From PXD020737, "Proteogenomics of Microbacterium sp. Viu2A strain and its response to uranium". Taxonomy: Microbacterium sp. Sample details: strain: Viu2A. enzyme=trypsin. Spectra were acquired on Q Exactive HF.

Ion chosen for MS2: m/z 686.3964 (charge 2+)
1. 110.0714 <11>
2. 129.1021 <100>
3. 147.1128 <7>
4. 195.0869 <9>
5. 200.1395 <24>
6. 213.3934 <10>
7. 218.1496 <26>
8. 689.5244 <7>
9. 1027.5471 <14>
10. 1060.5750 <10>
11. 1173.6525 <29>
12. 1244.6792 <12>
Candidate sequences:
1. KALEENVELKAK (90%)
PTMs: none
Monoisotopic mass: 1370.7769 Da
Error: +1.0 ppm
Matched intensity: 61%
Bonds covered: 3 of 11
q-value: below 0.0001
Precursor neutral mass: 1370.778 Da
Peak identities:
ion	m/z
y1 +K	147.1128
y2 +A	218.1496
b2 +KA	200.1395
y1-H2O	129.1021